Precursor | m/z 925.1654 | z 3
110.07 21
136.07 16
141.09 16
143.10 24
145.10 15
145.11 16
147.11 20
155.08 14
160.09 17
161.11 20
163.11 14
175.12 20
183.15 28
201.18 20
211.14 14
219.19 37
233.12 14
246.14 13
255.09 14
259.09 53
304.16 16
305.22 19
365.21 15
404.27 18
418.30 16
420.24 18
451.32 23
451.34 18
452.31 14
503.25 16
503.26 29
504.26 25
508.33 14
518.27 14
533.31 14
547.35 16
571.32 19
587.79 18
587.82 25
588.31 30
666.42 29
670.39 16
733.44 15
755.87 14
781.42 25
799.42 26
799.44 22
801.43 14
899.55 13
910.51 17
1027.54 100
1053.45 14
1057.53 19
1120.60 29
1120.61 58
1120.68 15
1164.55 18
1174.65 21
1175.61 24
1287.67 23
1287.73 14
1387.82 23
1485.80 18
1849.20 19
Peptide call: [iTRAQ8plex]-EHVEVEFIVGPIPIEDGTGK[iTRAQ8plex] (prob. 90%)
Mods: an iTRAQ 8-plex tag on the N-terminus and an iTRAQ 8-plex tag on K20
Elemental formula: C112[13C]14H201N29[15N]2O38
Monoisotopic mass: 2772.5159 Da
Backbone bonds with an ion: 9 of 19
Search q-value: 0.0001
Precursor neutral mass: 2772.474 Da
Residues whose order the peaks leave open: E1-H2, V5-E6, F7-I8, V9-I12, P13-E15, G17-G19
Marked peaks: y(1) 451.32; y(4) 666.42; y(5) 781.42; y(8) 1120.61; b(2) 571.32; b(3) 670.39; b(4) 799.42; b(6) 1027.54; b(8) 1287.67; imm. H 110.07; cleaved tag 305.22

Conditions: The biological source of the sample is Arachis hypogaea. Sample details: run type: fraction series; material: shell; extract: high-pH reversed-phase peptide fraction; itraq channels: mixed treatment conditions. The protease used was trypsin. Tandem mass spectra were obtained on TripleTOF 5600.